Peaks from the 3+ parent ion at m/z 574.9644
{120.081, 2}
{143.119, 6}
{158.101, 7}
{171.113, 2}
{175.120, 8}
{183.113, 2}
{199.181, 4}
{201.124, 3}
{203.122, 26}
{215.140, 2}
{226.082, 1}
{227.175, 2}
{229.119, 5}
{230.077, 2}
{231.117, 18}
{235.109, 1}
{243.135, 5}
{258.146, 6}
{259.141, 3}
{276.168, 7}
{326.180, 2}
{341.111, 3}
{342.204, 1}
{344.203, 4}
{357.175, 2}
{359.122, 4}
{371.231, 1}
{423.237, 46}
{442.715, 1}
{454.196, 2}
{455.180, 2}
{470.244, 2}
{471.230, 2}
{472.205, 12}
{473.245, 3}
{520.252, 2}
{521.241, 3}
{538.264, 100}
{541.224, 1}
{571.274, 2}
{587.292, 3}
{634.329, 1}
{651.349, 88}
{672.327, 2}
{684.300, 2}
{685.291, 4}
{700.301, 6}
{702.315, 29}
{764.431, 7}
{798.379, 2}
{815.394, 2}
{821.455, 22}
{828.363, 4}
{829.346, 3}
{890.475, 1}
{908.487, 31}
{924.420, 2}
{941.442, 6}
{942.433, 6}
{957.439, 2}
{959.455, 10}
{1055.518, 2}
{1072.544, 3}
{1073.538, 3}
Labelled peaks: 175.120 [y1 +R], 276.168 [y2 +T], 423.237 [y3 +F], 538.264 [y4 +D], 651.349 [y5 +I], 326.180 [y5(2+)], 764.431 [y6 +L], 821.455 [y7 +G], 908.487 [y8 +S], 231.117 [b2 +MV], 344.203 [b3 +I], 473.245 [b4 +E], 587.292 [b5 +N], 702.315 [b6 +D], 815.394 [b7 +L], 959.455 [b9 +SG], 1072.544 [b10 +L], 259.141 [y2-NH3], 520.252 [y4-H2O], 521.241 [y4-NH3], 890.475 [y8-H2O], 684.300 [b6-H2O], 685.291 [b6-NH3], 798.379 [b7-NH3], 941.442 [b9-H2O], 942.433 [b9-NH3], 1055.518 [b10-NH3], 203.122 [a2], 143.119 [int(GL-CO)], 171.113 [int(GL)], 183.113 [int(LS-H2O)], 199.181 [int(LI-CO)], 201.124 [int(LS)], 215.140 [int(IE-CO)], 227.175 [int(LI)], 229.119 [int(DL)], 230.077 [int(ND)], 243.135 [int(IE)], 258.146 [int(LSG)], 341.111 [int(END-H2O)], 342.204 [int(VIE)], 359.122 [int(END)], 371.231 [int(LSGL)], 472.205 [int(IEND)], 120.081 [F immonium], 1073.538 [b10 isotope]
First choice: MVIENDLSGLIDFTR
Confidence: near certain, 99%
Modified residues: none; Chemical formula: C75H123N19O25S; Theoretical neutral mass: 1721.8658 Da; Precursor error: +3.2 ppm; Residues the ladder does not order: M1-V2

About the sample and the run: Sample origin: Homo sapiens. Peptides were produced with trypsin as the protease. Fragmentation mode: HCD.